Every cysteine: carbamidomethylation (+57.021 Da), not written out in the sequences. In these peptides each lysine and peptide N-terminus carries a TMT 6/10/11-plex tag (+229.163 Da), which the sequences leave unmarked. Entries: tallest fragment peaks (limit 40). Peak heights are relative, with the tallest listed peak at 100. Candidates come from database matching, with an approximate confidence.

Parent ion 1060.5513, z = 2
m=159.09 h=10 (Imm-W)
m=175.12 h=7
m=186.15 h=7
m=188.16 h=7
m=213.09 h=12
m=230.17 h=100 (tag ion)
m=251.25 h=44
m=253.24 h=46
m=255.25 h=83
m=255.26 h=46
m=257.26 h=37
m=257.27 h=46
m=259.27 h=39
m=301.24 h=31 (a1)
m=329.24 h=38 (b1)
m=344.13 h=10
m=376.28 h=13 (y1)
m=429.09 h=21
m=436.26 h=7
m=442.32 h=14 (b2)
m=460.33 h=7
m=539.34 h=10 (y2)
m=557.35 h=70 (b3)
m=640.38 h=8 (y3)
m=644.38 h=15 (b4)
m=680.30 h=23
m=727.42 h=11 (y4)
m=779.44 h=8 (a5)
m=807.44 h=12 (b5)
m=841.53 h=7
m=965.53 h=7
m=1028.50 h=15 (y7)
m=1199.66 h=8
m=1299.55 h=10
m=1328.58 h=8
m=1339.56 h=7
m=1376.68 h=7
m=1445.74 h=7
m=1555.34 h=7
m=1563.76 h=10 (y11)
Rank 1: VLN(deam)SYWVGEDSTYK
Estimated probability: 99%
Competing matches: none in contention
Mods: deamidation on N3; Theoretical neutral mass: 2119.0879 Da; Error: +0.1 ppm; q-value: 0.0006; Neutral mass: 2119.088 Da

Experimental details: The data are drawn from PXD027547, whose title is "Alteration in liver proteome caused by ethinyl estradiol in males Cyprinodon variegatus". Sample species: Cyprinodon variegatus. Sample details: run type: fraction series; material: liver; sex: male; TMT mix: 5 ethinyl estradiol 100 ng/L pools and 5 solvent control (DMSO) pools; time: 7 days exposure. The proteins were cleaved with trypsin. The spectra were recorded on LTQ Orbitrap Elite.